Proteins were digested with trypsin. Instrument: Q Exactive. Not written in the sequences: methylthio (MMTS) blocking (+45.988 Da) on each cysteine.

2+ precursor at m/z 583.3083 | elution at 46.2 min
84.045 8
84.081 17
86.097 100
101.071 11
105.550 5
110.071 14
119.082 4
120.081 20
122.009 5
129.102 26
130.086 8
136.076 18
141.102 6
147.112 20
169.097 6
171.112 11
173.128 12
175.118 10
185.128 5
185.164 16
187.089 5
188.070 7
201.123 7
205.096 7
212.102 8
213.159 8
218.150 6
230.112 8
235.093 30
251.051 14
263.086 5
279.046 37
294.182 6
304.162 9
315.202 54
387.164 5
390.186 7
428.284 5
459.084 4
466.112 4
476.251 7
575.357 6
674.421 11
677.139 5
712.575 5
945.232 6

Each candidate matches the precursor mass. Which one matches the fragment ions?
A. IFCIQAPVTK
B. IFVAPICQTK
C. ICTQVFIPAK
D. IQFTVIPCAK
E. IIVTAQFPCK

C, peptide ICTQVFIPAK.

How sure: 99%
Peak annotations:
mz,ion
86.097,Imm-L/I
315.202,y3
235.093,a2
129.102,y1-H2O
120.081,Imm-F
147.112,y1
84.081,Imm-K-NH3
251.051,int. CT
674.421,y6
101.071,Imm-Q
230.112,int. TQ
212.102,int. TQ-H2O
130.086,y1-NH3
84.045,Imm-Q-NH3
201.123,y2-NH3
476.251,int. TQVF
169.097,int. PA
141.102,int. PA-CO
218.150,y2
575.357,y5
263.086,b2
428.284,y4